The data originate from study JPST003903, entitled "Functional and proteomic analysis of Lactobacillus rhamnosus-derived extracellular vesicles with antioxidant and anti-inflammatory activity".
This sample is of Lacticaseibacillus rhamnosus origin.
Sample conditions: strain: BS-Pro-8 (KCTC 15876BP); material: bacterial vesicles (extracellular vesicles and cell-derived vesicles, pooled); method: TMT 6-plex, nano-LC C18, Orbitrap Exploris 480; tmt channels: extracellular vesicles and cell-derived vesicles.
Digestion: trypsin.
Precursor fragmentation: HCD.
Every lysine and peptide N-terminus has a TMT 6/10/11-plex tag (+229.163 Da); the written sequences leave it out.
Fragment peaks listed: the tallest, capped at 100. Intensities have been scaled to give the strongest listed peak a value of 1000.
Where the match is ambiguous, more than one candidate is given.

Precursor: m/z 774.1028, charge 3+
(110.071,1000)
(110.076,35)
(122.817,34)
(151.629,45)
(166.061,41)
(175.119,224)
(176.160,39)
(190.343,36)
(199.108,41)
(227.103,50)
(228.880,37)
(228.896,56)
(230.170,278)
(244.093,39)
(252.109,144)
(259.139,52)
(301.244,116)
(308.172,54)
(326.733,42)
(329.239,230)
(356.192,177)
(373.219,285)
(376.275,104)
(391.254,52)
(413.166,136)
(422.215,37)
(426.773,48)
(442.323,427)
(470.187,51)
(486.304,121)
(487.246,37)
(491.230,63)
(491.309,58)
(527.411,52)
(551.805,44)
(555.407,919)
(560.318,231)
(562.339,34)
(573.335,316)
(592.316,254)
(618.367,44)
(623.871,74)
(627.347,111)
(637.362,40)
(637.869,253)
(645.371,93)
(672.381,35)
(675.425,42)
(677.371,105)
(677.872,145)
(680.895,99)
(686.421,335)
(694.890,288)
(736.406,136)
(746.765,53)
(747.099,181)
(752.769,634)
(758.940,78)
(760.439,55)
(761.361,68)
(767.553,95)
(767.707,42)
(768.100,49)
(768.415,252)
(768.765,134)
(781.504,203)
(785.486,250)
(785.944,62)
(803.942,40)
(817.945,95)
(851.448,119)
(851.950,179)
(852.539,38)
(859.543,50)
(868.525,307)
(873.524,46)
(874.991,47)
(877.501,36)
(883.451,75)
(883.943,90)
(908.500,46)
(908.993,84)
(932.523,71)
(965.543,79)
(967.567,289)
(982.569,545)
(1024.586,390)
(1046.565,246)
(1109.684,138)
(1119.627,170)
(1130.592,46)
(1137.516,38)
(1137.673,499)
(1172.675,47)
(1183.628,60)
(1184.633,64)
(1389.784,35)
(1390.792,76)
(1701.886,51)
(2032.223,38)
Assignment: VLLPEADGLHNM[Oxidation]VLSLPTR
Confidence: near certain, 99%
Modified residues: oxidation on M12 | Elemental formula: C100[13C]4H175N26[15N]O30S | Calculated mass: 2319.2823 Da | Error: +1.8 ppm | Explained intensity: 80% | Cleavages seen: 16 of 18 | Stretches of unproven order: P4-E5, P17-T18
What each peak is: {"110.071": "imm(H)", "175.119": "y1", "199.108": "int. PT", "227.103": "int. PE", "230.170": "cleaved tag", "244.093": "int. ADG", "252.109": "int. HN", "259.139": "y2-NH3", "301.244": "a1", "308.172": "int. GLH", "329.239": "b1", "356.192": "y3-NH3", "373.219": "y3", "413.166": "int. PEAD", "422.215": "int. GLHN", "442.323": "b2", "470.187": "int. PEADG", "486.304": "y4", "527.411": "a3", "555.407": "b3", "560.318": "y10-CH4SO²⁺", "573.335": "y5", "592.316": "y10²⁺", "637.869": "b10²⁺", "645.371": "y12-CH4SO²⁺", "677.371": "y12²⁺", "677.872": "y12²⁺ 13C", "686.421": "y6", "694.890": "b11²⁺", "752.769": "p-CH4SO³⁺", "768.100": "p-H2O³⁺", "768.415": "b12²⁺", "781.504": "b5", "785.486": "y7", "817.945": "b13²⁺", "851.448": "y16-CH4SO²⁺", "851.950": "y16-CH4SO²⁺ 13C", "852.539": "b6", "868.525": "y8-CH4SO", "883.451": "y16²⁺", "908.993": "b15-H2O²⁺", "932.523": "y8", "965.543": "b16-H2O²⁺", "967.567": "b7", "982.569": "y9-CH4SO", "1024.586": "b8", "1046.565": "y9", "1109.684": "a9", "1119.627": "y10-CH4SO", "1137.673": "b9", "1183.628": "y10", "1184.633": "y10 13C", "1701.886": "y16-CH4SO"}
Probably co-isolated: SSTIAAILADK [z=2] - y1 376.275, y3 562.339, b4 618.367, y4 675.425, b6 760.439, y6 859.543, b7 873.524, b10 1172.675